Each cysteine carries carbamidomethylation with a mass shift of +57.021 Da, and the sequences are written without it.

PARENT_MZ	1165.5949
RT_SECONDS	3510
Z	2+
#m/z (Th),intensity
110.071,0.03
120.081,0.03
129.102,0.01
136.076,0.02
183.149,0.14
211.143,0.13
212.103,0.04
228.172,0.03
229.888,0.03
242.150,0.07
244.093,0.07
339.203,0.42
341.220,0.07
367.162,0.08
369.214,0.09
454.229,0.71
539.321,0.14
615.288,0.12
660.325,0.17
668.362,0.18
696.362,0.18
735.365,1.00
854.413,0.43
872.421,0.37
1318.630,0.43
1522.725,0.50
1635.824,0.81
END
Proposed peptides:
1. AGIPLQDLEFVQFHPTGIYGAG (fairly confident, 90%)
Modifications: none
Formula: C109H160N26O31
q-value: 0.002
Peptide ends: one end was not made by the enzyme
Peak labels:
367.16	y4
735.37	y8
872.42	y9
1522.73	y14
1635.82	y15
242.15	b3
339.20	b4
854.41	y9-H2O
183.15	internal IP-CO
211.14	internal IP
244.09	internal QD
369.21	internal PTGI
454.23	internal PLQD
110.07	imm. H
120.08	imm. F
136.08	imm. Y

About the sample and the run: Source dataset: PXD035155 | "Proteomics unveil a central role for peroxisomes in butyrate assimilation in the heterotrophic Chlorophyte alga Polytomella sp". The biological source of the sample is Polytomella sp. SAG 198.80. Recorded for this sample: strain: SAG 198.80; material: cells; medium: HAP medium with acetate (1 gC/L); time: exponential growth phase. The protease used was trypsin. For these measurements the instrument was Q Exactive HF.